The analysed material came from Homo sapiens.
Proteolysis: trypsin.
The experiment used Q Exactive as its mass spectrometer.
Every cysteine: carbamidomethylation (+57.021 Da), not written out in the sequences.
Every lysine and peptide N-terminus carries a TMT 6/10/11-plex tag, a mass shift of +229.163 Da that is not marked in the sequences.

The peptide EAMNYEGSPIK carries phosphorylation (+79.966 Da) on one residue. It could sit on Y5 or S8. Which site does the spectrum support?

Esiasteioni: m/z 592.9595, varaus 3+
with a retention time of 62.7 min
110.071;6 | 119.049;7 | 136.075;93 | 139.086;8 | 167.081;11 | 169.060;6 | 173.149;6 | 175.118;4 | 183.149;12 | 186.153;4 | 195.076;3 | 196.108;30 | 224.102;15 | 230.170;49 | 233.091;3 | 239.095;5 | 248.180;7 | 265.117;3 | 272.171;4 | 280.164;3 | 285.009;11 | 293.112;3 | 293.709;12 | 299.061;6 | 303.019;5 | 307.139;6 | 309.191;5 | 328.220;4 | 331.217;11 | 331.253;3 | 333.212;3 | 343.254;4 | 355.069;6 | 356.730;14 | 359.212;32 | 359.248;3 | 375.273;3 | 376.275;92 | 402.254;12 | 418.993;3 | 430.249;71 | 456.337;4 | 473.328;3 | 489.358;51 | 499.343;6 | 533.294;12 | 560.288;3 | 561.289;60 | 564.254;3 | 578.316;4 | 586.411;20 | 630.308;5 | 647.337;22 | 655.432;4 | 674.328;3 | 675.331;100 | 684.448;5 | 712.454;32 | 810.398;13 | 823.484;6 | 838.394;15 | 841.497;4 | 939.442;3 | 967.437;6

site: S8 | peptide: EAMNYEGS(+79.97)PIK. b_5 at 838.394 and b_6 at 967.437: consistent with S8, not with Y5.

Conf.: 0.99
Fragment annotation:
675.331	b_4
136.075	immonium Y
376.275	y_1
430.249	b_2
561.289	b_3
489.358	y_2
230.170	cleaved tag
359.212	b_1
712.454	y_5-H3PO4
647.337	a_4
586.411	y_3
838.394	b_5
356.730	y_5-H3PO4²⁺
810.398	a_5
533.294	a_3
402.254	a_2
293.709	y_3²⁺
331.217	a_1
967.437	b_6
328.220	y_4-H3PO4²⁺
655.432	y_4-H3PO4
841.497	y_6-H3PO4
939.442	a_6
359.248	y_1-NH3
265.117	internal-YE-CO
293.112	internal-YE